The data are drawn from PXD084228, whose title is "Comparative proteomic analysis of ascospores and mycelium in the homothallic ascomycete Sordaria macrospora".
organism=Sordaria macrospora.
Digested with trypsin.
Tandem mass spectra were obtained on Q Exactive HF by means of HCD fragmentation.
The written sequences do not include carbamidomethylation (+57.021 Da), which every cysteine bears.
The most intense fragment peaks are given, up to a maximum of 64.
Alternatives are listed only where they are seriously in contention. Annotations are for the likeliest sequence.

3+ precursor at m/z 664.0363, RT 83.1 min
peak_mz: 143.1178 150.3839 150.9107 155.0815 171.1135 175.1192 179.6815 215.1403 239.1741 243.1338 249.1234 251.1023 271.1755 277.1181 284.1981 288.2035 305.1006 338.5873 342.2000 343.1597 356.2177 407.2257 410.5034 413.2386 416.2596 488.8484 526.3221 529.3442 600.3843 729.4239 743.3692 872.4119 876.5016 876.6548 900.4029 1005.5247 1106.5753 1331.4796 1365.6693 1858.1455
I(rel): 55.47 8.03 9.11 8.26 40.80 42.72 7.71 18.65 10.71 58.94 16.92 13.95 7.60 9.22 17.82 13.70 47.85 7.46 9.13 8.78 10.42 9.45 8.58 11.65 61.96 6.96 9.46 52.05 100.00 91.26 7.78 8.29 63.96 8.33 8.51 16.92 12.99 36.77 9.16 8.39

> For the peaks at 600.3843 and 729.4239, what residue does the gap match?
Subtraction gives 129.0396, which matches the residue mass of glutamate (E) (129.0426).

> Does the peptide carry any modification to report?
No, none to report.

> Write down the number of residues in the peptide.
It has 18 residues.

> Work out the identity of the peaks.
175.1192 = y1, 288.2035 = y2, 416.2596 = y3, 529.3442 = y4, 600.3843 = y5, 729.4239 = y6, 876.5016 = y7, 1005.5247 = y8, 1106.5753 = y9, 171.1135 = b2, 284.1981 = b3, 413.2386 = b4, 526.3221 = b5, 271.1755 = y2-NH3, 356.2177 = y6-H2O++, 143.1178 = a2, 215.1403 = internal LE-CO, 243.1338 = internal LE, 249.1234 = internal EF-CO, 277.1181 = internal EF, 342.2000 = internal EIV

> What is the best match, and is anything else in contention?
GILEIVTSATEFEAIQIR
Chance of being right: 0.99
Lower-ranked matches: n/a

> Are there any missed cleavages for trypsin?
It has none.

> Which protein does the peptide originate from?
RNA helicase (SMACR_04342, A0A8S9A3V3), residues 1899 to 1916.

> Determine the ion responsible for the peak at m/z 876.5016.
The ion at m/z 876.5016 is y7, corresponding to the last 7 residues (FEAIQIR), charge 1+.

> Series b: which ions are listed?
b2, b3, b4 and b5.